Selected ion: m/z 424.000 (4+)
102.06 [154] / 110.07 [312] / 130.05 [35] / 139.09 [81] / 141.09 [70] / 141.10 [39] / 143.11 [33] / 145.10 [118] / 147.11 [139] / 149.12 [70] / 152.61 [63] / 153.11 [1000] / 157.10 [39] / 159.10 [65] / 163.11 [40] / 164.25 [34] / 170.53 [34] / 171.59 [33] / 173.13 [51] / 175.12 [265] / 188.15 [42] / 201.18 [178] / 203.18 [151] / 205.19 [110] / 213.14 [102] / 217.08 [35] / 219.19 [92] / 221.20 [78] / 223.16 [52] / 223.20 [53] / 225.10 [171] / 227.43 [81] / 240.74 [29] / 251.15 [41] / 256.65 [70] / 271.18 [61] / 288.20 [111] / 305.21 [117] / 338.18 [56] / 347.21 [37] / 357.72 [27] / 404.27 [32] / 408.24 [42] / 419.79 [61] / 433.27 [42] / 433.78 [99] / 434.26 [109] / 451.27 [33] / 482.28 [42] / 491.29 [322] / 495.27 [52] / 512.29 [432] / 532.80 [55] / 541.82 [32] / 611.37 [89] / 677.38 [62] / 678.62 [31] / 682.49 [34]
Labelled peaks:
immonium E	102.06
immonium H	110.07
y1+	175.12
y3++	213.14
y4++	256.65
y2-NH3+	271.18
y2+	288.20
whole tag	305.21
internal-SHL	338.18
y3-NH3+	408.24
b2++	433.78
b1+	434.26
b3++	491.29
y4-NH3+	495.27
y4+	512.29
b4++	541.82
y5+	611.37
Best hit: (+304.21)-EK(+304.21)DTVSHLR (very strong, 99%)
Calculated mass: 1691.9780 Da | Matched intensity: 41% | Bond coverage: 8 of 8 | Order not fixed by the main ion series: none

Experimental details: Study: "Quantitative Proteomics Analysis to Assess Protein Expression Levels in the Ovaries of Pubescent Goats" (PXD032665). Sample: Capra hircus. The sample: strain: Anhui white goat; material: ovary; itraq mix: prepubertal and pubertal ovaries. Enzyme: trypsin. Measured on Q Exactive HF.